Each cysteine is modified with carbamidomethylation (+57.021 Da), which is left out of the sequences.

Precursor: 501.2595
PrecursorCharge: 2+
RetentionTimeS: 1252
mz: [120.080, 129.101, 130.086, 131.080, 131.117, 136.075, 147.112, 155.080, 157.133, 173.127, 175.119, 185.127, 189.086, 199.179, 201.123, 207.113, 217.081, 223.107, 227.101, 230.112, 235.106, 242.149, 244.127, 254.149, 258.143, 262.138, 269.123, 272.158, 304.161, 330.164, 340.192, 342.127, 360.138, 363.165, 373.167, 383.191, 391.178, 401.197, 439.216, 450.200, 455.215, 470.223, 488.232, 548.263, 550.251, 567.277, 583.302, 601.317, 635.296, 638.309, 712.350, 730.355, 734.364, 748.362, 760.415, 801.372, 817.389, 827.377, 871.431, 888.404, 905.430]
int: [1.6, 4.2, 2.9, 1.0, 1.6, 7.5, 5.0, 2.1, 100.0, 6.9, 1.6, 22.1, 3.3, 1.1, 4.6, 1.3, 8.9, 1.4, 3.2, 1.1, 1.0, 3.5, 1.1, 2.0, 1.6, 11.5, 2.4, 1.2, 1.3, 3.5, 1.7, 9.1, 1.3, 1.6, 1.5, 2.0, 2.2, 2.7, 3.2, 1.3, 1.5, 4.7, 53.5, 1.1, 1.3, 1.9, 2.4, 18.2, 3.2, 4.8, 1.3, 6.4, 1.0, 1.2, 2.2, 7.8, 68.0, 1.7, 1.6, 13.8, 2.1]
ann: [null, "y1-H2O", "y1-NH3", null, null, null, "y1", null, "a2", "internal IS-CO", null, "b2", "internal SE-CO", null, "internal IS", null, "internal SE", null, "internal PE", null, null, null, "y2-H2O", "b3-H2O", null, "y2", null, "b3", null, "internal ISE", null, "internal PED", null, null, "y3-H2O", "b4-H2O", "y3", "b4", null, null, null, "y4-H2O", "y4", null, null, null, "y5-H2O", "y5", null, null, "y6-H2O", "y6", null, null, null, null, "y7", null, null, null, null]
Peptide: AISELPEDK, 99%
Molecular formula: C43H72N10O17 | Calculated monoisotopic mass: 1000.5077 Da | Error: -3.2 ppm | Share of listed intensity explained: 81% | Bonds covered: 7 of 8 | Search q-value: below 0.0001 | Protein: Pre-mRNA-splicing factor SYF1 (syf-1, P91175) | Order taken from the database: A1-I2

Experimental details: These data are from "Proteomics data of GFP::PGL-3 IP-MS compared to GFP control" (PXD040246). Species: Caenorhabditis elegans. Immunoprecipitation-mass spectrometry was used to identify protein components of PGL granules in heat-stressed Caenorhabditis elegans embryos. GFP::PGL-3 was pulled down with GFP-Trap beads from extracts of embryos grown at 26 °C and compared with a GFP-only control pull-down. Conditions of this sample: material: embryos; treatment: heat stress (26 °C); extract: GFP-Trap immunoprecipitation. Proteolysis was carried out with trypsin. Fragment spectra were generated by HCD and measured on Orbitrap Exploris 480.